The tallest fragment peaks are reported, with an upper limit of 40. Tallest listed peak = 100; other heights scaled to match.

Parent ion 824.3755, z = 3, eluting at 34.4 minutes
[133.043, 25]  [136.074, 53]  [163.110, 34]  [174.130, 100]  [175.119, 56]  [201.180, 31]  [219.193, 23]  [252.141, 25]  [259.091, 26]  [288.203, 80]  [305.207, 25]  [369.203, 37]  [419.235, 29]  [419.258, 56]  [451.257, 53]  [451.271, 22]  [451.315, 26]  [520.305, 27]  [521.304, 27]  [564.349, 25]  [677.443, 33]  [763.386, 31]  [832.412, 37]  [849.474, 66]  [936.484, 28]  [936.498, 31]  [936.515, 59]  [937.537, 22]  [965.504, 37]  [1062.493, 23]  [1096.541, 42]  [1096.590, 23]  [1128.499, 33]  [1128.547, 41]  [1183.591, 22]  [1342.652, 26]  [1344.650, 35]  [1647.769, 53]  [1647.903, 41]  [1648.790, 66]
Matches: {"[iTRAQ8plex]-NTWGSYDC[Carbamidomethyl]SC[Carbamidomethyl]SGDLLYIR": "99%"}
PTMs: an iTRAQ 8-plex tag on the N-terminus, carbamidomethylation on C8 and carbamidomethylation on C10
Error: -6.2 ppm
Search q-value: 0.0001
Order not fixed by the main ion series: W3-D7, G12-D13
Ions assigned:
175.119 → y1
288.203 → y2
451.271 → y3
564.349 → y4
677.443 → y5
849.474 → y7
936.515 → y8
1096.541 → y9
1183.591 → y10
419.258 → b1
520.305 → b2
1128.547 → b7
832.412 → b5-H2O
133.043 → imm. C(cam)
136.074 → imm. Y

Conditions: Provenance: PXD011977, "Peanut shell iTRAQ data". Organism: Arachis hypogaea. Recorded for this sample: run type: fraction series; material: shell; extract: high-pH reversed-phase peptide fraction; itraq channels: mixed treatment conditions. Peptides were generated by digestion with trypsin. MS instrument: TripleTOF 5600.